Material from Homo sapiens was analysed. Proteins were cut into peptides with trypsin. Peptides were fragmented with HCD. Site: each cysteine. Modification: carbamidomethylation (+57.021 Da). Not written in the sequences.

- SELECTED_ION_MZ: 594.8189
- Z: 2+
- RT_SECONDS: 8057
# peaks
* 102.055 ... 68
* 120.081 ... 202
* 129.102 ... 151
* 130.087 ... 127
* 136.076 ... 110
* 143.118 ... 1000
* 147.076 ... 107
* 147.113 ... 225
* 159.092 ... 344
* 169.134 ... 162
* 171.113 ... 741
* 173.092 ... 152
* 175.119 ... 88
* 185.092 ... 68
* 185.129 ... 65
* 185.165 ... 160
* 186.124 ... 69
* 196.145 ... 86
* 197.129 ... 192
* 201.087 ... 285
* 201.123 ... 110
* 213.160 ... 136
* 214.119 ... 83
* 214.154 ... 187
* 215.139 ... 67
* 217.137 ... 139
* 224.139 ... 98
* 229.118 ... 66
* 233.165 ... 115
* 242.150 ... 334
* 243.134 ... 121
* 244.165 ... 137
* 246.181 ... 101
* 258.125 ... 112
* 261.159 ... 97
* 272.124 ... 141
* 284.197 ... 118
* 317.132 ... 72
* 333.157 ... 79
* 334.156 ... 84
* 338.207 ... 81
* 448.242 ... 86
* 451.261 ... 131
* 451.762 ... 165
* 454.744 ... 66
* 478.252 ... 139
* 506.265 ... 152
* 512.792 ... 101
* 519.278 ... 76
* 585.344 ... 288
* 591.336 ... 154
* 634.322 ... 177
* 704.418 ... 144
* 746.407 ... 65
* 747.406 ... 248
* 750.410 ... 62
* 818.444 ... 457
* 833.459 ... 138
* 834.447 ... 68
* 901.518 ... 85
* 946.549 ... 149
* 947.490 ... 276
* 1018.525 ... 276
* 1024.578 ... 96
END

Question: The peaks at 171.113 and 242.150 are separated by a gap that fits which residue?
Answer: They sit 71.037 apart, and that matches alanine (A) (residue mass 71.037).

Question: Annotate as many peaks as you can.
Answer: y1 +K = 147.113 | y2 +V = 246.181 | y4 +ME = 506.265 | y5 +Q = 634.322 | y6 +L = 747.406 | y7 +A = 818.444 | y8 +E = 947.490 | y9 +A = 1018.525 | b2 +GL = 171.113 | b3 +A = 242.150 | y1-H2O = 129.102 | y1-NH3 = 130.087 | b3-H2O = 224.139 | a2 = 143.118 | a3 = 214.154 | internal AE-CO = 173.092 | internal LA = 185.129 | internal AE = 201.087 | internal EV-CO = 201.123 | internal EV = 229.118 | internal AEA = 272.124 | imm. E = 102.055

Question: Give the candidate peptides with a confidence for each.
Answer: GLAEALQMEVK, 99%